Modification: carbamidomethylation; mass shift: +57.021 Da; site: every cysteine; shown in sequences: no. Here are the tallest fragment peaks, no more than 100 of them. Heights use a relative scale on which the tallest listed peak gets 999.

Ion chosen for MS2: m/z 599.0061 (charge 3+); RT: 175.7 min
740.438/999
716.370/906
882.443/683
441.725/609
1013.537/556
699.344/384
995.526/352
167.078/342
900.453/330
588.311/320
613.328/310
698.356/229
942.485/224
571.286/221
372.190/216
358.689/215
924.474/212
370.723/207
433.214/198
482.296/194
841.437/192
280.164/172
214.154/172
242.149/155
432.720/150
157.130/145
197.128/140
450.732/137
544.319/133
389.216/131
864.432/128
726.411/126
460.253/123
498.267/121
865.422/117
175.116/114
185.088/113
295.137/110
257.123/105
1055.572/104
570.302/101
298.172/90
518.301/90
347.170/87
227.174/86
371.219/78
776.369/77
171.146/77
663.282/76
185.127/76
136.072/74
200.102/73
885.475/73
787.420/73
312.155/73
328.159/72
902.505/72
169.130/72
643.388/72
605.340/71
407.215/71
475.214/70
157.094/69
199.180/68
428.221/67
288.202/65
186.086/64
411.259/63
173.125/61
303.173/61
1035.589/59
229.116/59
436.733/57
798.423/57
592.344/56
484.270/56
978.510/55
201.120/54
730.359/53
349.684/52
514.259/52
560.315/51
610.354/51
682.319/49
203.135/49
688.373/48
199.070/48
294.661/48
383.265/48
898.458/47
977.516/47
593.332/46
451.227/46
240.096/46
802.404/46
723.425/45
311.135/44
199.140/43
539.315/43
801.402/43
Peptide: REDLVIDTLPVQQLR - 99%
Modified residues: none; Molecular formula: C78H135N23O25; Backbone bonds with an ion: 10 of 14; Measured neutral mass: 1793.996 Da
What each peak is:
* 175.116 = y1+
* 288.202 = y2+
* 544.319 = y4+
* 643.388 = y5+
* 740.438 = y6+
* 370.723 = y6++
* 514.259 = b4+
* 613.328 = b5+
* 726.411 = b6+
* 841.437 = b7+
* 942.485 = b8+
* 1055.572 = b9+
* 924.474 = b8-H2O+
* 593.332 = parent-NH3+++
* 411.259 = int. TLPV

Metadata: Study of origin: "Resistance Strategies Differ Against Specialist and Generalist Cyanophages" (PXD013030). Experimental condition: organism: Synechococcus; treatment: cyanophage infection. Cleavage enzyme: trypsin. MS2 spectra: HCD, acquired on Q Exactive.